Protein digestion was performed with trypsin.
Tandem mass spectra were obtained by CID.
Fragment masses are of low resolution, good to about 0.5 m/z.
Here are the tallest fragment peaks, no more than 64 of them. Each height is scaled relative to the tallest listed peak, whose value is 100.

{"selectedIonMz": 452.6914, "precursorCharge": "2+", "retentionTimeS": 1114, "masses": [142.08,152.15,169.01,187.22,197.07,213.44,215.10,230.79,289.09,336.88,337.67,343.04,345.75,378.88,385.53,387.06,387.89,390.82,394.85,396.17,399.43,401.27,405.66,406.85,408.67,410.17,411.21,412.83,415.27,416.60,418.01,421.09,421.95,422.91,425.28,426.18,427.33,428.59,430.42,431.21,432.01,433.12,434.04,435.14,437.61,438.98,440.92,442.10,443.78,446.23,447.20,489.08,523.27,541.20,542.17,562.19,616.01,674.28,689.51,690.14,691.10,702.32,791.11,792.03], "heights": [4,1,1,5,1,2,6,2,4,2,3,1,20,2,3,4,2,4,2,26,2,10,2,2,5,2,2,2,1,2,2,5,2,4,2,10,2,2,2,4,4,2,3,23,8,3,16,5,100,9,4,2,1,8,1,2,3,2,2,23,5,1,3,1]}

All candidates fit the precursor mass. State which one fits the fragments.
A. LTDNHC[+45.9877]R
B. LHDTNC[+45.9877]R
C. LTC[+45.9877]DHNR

C fits best. The b and y ions that match come to 6 for A, 2 for B and 9 for C.

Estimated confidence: 98%
Ions assigned: 443.78 (precursor-H2O++), 396.17 (y6++), 690.14 (y5), 345.75 (y5++), 426.18 (y3), 541.20 (y4), 215.10 (b2), 187.22 (a2), 691.10 (y5 iso1), 289.09 (y2), 427.33 (y3 iso1), 542.17 (y4 iso1)